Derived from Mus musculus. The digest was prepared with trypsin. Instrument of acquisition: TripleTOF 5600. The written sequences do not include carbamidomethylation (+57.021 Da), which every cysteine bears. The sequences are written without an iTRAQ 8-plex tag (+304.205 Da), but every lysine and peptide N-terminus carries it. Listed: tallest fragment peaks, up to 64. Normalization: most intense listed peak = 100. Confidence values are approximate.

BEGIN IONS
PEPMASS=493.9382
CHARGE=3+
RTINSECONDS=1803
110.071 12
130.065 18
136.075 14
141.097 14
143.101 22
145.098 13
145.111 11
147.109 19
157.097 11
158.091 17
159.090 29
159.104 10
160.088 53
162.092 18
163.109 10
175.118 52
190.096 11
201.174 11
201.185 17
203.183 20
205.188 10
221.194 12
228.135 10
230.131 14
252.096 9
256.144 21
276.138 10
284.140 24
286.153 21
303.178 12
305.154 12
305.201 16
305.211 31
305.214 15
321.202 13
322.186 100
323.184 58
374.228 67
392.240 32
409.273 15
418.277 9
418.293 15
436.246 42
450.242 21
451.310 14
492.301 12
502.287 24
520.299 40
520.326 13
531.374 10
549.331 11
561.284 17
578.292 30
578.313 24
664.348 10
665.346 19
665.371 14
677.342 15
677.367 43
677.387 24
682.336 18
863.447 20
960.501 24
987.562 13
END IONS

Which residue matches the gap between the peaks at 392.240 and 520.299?
The match is glutamine (Q): gap 128.059, residue mass 128.059.

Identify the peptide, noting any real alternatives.
SQPWVQFQR (prob. 99%)

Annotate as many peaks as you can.
y1-NH3 = 158.091 | imm W = 159.090 | y1 = 175.118 | y2-NH3 = 286.153 | y2 = 303.178 | intact tag = 305.211 | b1 = 392.240 | y3 = 450.242 | a2 = 492.301 | b2-H2O = 502.287 | b2 = 520.299 | y4-NH3 = 561.284 | y4 = 578.292 | y5 = 677.367 | y6 = 863.447 | y7 = 960.501

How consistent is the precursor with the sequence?
-0.6 ppm, based on a calculated m/z of 493.9385.